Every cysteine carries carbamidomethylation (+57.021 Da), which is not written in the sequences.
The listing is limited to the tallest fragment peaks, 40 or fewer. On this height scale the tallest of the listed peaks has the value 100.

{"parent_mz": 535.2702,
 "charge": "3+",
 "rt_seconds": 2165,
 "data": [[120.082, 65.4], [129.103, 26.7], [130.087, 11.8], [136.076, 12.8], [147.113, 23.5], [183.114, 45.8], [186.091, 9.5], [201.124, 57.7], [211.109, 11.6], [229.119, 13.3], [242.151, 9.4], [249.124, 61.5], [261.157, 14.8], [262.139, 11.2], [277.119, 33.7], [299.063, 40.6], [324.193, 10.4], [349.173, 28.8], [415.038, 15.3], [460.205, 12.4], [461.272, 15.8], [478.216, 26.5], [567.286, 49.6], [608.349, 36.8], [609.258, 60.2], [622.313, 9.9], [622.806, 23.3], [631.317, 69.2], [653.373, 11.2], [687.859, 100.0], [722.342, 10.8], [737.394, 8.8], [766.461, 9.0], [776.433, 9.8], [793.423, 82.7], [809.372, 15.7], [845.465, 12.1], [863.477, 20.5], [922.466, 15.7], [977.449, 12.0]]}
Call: EVLQRPASIMESDK via the M+1 peak (good)
Chemical formula: C67H115N19O24S
Backbone bonds with an ion: 11 of 13
Observed mass: 1602.789 Da (M+1 peak)
Explained peaks:
129.103 y1-H2O
130.087 y1-NH3
147.113 y1
201.124 a2
211.109 b2-H2O
229.119 b2
242.151 int. LQ
262.139 y2
324.193 b3-H2O
349.173 y3
460.205 y4-H2O
478.216 y4
567.286 y10²⁺
608.349 b5-H2O
609.258 y5
622.313 y11-H2O²⁺
622.806 y11-NH3²⁺
631.317 y11²⁺
687.859 y12²⁺
722.342 y6
737.394 y13²⁺
809.372 y7
863.477 b8-H2O

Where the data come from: The specimen is from Homo sapiens. Proteolytic enzyme: trypsin. Fragmented by HCD.